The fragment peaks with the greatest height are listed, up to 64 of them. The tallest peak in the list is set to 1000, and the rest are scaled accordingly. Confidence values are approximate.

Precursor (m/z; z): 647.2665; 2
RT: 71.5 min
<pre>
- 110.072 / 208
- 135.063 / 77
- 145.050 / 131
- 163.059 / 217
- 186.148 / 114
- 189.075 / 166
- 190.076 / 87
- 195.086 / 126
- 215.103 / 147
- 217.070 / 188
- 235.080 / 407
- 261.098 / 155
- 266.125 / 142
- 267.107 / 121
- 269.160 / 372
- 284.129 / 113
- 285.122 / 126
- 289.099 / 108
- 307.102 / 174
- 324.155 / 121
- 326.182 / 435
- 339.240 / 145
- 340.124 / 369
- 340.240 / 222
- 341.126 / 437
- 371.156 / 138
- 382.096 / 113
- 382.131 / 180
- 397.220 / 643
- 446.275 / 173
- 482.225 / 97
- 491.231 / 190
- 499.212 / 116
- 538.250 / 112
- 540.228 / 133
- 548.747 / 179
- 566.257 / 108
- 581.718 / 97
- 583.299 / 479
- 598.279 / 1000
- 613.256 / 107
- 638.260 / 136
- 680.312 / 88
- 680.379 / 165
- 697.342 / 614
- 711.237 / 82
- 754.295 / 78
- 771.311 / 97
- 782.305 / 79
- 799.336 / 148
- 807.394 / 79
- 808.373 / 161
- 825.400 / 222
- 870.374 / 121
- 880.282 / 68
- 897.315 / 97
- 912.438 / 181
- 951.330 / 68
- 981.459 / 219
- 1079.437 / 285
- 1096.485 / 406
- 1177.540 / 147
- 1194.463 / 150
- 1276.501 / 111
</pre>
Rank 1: VDS[Phospho]SQNWAGHI 98%
Mods: phosphorylation on S3
Calculated monoisotopic mass: 1292.5187 Da
Precursor mass error: -0.2 ppm
Matched intensity: 62%
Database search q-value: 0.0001
Neutral mass: 1292.518 Da
Matched peaks:
immonium H	110.072
int. GH	195.086
b2	215.103
int. AGH	266.125
y2	269.160
b3-H3PO4	284.129
y3	326.182
b4-H3PO4	371.156
b3	382.096
y4	397.220
y9-H3PO4^2+	491.231
b5-H3PO4	499.212
y9^2+	540.228
y10-H3PO4^2+	548.747
b10^2+	581.718
y5	583.299
precursor-H3PO4^2+	598.279
b6-H3PO4	613.256
precursor-H2O^2+	638.260
y6-NH3	680.312
y6	697.342
b6	711.237
b7-H3PO4	799.336
y7-NH3	808.373
y7	825.400
b8-H3PO4	870.374
b7-NH3	880.282
b7	897.315
y8	912.438
b8-NH3	951.330
y9-H3PO4	981.459
y9	1079.437
y10-H3PO4	1096.485
y10	1194.463

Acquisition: In terms of species, the sample is from Arabidopsis thaliana. The digestion used trypsin. MS instrument: TripleTOF 5600.